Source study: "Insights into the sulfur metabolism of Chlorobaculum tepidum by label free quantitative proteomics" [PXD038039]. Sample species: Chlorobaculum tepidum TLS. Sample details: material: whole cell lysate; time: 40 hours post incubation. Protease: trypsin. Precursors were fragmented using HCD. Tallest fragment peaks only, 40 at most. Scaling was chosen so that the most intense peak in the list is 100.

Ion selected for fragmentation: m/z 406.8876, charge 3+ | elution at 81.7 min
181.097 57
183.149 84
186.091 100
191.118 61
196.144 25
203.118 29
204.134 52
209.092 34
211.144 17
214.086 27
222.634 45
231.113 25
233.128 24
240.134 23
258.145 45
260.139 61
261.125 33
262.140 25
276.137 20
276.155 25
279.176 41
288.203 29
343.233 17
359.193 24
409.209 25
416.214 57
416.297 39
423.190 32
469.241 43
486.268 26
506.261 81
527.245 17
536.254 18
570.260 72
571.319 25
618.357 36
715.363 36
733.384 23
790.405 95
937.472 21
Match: PIAFGDSDKLR, probability 99%
Modified residues: none
Chemical formula: C54H87N15O17
Theoretical neutral mass: 1217.6404 Da
Error: +0.4 ppm
Intensity explained: 28%
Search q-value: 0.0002
Measured neutral mass: 1217.641 Da
Order not shown by the fragments: P1-I2, S7-D8, L10-R11
Annotation:
181.097 57 ?
183.149 84 a(2)
186.091 100 ?
191.118 61 ?
196.144 25 ?
203.118 29 ?
204.134 52 ?
209.092 34 ?
211.144 17 b(2)
214.086 27 ?
222.634 45 ?
231.113 25 ?
233.128 24 ?
240.134 23 ?
258.145 45 ?
260.139 61 ?
261.125 33 ?
262.140 25 ?
276.137 20 internal-AFG
276.155 25 ?
279.176 41 ?
288.203 29 y(2)
343.233 17 ?
359.193 24 ?
409.209 25 ?
416.214 57 ?
416.297 39 y(3)
423.190 32 ?
469.241 43 y(8)++
486.268 26 b(5)
506.261 81 ?
527.245 17 ?
536.254 18 ?
570.260 72 ?
571.319 25 ?
618.357 36 y(5)
715.363 36 ?
733.384 23 y(6)
790.405 95 y(7)
937.472 21 y(8)